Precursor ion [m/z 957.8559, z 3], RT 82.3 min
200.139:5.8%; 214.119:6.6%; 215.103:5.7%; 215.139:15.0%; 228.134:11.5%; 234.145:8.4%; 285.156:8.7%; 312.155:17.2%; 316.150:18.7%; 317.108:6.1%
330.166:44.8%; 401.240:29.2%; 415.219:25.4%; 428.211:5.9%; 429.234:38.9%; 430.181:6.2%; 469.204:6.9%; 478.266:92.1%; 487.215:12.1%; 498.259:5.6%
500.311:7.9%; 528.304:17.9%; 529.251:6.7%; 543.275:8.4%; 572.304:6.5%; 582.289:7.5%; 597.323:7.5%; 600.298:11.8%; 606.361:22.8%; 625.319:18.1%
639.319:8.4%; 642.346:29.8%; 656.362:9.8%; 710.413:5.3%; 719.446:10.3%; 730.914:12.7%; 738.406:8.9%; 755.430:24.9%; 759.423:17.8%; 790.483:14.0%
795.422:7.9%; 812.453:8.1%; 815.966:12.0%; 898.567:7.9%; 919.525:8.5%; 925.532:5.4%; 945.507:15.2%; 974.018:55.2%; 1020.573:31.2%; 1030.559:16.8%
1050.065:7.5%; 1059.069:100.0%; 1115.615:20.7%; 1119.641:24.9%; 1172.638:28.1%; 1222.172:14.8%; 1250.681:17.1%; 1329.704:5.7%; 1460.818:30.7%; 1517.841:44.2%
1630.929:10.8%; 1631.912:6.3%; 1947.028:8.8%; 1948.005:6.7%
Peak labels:
y2: 234.145
y4: 478.266
y5: 606.361
y6: 719.446
y7: 790.483
y8: 919.525
y9: 1020.573
y10: 1119.641
y11: 1250.681
y13: 1460.818
y13(2+): 730.914
y14: 1517.841
y14(2+): 759.423
y15: 1630.929
y15(2+): 815.966
y18(2+): 945.507
y19: 1947.028
y19(2+): 974.018
y20(2+): 1030.559
y21(2+): 1059.069
y22(2+): 1115.615
y23(2+): 1172.638
y24(2+): 1222.172
b2: 215.139
b3: 330.166
b4: 429.234
b5: 528.304
b6: 642.346
b7: 755.430
b8: 812.453
b9: 925.532
y21-H2O(2+): 1050.065
b3-H2O: 312.155
b6-NH3: 625.319
b7-NH3: 738.406
b8-NH3: 795.422
a4: 401.240
a5: 500.311
internal-NI-CO: 200.139
internal-VN: 214.119
internal-DV: 215.103
internal-NI: 228.134
internal-NIG: 285.156
internal-TDV: 316.150
internal-GGSD: 317.108
internal-TDVV: 415.219
internal-DVVN: 428.211
Match: ITDVVNIGIGGSDLGPLMVTEALKPFSK
Confidence in the match: 0.99
Also possible: none
Modified residues: none | Molecular formula: C129H215N31O40S | Precursor mass error: -0.2 ppm | Matched intensity: 88% | Bonds covered: 21 of 27 | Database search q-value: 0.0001 | Organism: Psylliodes chrysocephalus | Neutral mass: 2870.546 Da

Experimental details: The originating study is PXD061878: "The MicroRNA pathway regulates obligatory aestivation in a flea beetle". The sample under study is from Psylliodes chrysocephalus. Digestion was done with trypsin. Precursors were fragmented using HCD; instrument: Q Exactive.